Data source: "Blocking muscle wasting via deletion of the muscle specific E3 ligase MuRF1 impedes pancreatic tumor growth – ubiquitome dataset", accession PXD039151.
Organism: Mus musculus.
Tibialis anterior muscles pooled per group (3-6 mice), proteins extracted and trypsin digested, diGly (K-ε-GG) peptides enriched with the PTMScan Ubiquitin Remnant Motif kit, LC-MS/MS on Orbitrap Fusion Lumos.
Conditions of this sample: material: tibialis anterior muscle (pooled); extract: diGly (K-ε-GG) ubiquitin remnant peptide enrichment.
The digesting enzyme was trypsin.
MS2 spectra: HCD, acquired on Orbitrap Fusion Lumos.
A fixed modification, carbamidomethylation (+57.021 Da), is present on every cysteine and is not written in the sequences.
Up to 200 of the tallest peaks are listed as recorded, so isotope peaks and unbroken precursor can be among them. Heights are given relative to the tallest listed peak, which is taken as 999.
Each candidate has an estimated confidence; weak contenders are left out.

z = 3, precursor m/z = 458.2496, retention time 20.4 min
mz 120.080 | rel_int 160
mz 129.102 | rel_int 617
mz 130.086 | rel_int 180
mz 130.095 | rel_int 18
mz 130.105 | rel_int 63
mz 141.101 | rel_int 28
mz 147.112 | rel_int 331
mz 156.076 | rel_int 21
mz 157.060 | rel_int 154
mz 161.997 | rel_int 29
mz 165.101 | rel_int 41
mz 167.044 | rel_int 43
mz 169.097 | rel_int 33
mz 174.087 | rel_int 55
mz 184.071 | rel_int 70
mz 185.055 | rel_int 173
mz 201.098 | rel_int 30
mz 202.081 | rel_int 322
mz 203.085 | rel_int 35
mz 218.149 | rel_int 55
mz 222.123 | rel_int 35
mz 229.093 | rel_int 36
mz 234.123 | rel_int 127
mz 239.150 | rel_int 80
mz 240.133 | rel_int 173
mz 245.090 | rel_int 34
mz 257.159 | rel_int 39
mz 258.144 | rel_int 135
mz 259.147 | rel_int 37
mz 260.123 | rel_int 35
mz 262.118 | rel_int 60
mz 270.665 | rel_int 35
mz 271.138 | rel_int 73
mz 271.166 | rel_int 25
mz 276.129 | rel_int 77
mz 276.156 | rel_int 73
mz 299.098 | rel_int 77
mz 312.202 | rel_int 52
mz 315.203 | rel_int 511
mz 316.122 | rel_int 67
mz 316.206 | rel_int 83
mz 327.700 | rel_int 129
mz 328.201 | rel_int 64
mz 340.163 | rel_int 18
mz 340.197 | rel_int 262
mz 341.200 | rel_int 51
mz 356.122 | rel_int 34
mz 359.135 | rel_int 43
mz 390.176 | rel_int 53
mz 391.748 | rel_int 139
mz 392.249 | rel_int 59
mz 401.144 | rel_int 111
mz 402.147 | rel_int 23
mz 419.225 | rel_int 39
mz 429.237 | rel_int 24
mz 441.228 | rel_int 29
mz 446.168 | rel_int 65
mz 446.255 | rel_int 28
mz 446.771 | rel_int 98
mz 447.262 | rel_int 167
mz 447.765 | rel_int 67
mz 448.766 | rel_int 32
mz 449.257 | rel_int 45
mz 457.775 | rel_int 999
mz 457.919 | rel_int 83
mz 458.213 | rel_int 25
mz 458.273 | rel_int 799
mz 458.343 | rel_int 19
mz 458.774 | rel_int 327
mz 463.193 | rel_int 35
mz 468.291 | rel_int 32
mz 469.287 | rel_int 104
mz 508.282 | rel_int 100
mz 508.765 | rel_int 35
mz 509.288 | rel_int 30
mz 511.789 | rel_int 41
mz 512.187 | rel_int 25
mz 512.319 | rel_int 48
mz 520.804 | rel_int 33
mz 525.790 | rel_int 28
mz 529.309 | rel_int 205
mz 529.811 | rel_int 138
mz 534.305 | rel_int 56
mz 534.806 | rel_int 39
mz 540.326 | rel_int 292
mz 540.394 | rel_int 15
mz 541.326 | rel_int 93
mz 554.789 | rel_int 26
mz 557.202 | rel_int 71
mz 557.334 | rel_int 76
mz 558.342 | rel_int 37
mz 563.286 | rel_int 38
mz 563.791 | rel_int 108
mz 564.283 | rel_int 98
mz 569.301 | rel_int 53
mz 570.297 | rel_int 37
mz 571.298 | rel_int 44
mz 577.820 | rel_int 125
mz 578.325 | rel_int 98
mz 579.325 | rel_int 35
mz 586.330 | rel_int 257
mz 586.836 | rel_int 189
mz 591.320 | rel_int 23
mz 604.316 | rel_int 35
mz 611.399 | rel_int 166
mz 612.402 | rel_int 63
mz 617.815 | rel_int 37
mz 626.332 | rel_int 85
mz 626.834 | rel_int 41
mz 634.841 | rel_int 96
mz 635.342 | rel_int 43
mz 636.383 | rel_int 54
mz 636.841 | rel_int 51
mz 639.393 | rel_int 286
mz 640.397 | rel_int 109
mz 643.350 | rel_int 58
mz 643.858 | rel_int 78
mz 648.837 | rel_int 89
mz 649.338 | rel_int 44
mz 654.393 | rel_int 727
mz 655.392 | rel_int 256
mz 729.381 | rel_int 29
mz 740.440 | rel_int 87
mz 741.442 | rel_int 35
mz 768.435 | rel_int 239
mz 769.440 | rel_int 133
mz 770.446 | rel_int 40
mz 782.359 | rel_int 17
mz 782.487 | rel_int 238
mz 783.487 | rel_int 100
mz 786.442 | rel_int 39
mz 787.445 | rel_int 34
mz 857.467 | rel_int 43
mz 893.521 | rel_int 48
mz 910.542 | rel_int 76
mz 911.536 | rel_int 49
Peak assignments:
mz,ion
147.11,y1 +K
218.15,y2 +A
315.20,y3 +P
557.33,y4 +K(+114.04)
654.39,y5 +P
327.70,y5 2+
782.49,y6 +K
391.75,y6 2+
910.54,y7 +Q
529.31,y8 2+ +F
586.33,y9 2+ +N
643.35,y10 2+ +N
429.24,y10 3+
202.08,b2 +SN
316.12,b3 +N
463.19,b4 +F
129.10,y1-H2O
130.09,y1-NH3
893.52,y7-NH3
447.26,y7-NH3 2+
520.80,y8-NH3 2+
577.82,y9-NH3 2+
634.84,y10-NH3 2+
184.07,b2-H2O
185.06,b2-NH3
299.10,b3-NH3
446.17,b4-NH3
174.09,a2
141.10,PA-CO internal
169.10,PA internal
201.10,NN-CO internal
229.09,NN internal
234.12,NF-CO internal
257.16,QK internal
262.12,NF internal
312.20,PK(+114.04)-CO internal
340.20,PK(+114.04) internal
390.18,NFQ internal
468.29,KPK(+114.04) internal
120.08,immonium F
130.11,y1-H2O isotope
203.09,b2 isotope
316.21,y3 isotope
328.20,y5 2+ isotope
341.20,PK(+114.04) internal isotope
392.25,y6 2+ isotope
447.77,y7-NH3 2+ isotope
529.81,y8 2+ isotope
558.34,y4 isotope
578.33,y9-NH3 2+ isotope
586.84,y9 2+ isotope
635.34,y10-NH3 2+ isotope
655.39,y5 isotope
783.49,y6 isotope
Top candidate: SNNFQKPK(+114.04)PAK - secure, 99%
PTMs: a diglycine remnant of ubiquitin on K8; Molecular formula: C60H97N19O18; Mass error: +0.8 ppm; Matched intensity: 50%; Backbone bonds with an ion: 10 of 10; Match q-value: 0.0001; Residues whose order the peaks leave open: none